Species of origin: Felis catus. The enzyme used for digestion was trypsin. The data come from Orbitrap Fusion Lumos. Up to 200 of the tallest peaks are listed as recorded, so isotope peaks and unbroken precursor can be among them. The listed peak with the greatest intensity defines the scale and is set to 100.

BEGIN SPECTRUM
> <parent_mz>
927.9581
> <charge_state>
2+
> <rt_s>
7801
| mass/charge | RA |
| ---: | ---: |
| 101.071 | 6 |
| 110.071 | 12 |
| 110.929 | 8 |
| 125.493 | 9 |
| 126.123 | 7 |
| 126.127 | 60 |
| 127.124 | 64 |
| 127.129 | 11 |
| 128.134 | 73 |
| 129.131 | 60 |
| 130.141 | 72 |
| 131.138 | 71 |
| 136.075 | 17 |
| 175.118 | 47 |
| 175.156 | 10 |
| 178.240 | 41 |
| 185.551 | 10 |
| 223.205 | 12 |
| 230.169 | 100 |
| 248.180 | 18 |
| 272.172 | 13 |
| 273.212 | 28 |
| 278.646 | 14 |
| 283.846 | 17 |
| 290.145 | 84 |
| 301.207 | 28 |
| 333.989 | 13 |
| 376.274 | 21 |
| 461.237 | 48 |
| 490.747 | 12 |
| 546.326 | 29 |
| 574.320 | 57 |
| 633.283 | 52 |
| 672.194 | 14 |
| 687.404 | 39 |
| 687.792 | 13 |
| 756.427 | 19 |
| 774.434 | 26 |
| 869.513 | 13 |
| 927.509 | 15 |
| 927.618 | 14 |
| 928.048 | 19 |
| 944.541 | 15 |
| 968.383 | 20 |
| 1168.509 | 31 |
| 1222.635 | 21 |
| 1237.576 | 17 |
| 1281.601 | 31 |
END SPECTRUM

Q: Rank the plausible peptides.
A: [TMT6plex]-AC[Carbamidomethyl]LISLGYDVEN[Deamidated]DR, near certain, 99%

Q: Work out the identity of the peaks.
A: 126.123 is tag reporter; 126.127 is tag reporter; 127.124 is tag reporter; 127.129 is tag reporter; 128.134 is tag reporter; 129.131 is tag reporter; 130.141 is tag reporter; 131.138 is tag reporter; 136.075 is imm Y; 175.118 is y1; 230.169 is tag ion; 273.212 is a1; 290.145 is y2; 301.207 is b1; 461.237 is b2; 546.326 is a3; 574.320 is b3; 633.283 is y5; 687.404 is b4; 756.427 is b5-H2O; 774.434 is b5; 869.513 is b6-H2O; 944.541 is b7; 1168.509 is y10; 1222.635 is b9; 1281.601 is y11

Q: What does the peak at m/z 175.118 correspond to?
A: Peak m/z 175.118 -> y1: the last residue (R), charge 1+.

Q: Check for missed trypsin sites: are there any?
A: None.

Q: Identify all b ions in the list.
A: b1, b2, b3, b4, b5, b7 and b9.

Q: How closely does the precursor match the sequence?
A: -0.8 ppm, based on a calculated m/z of 927.9589.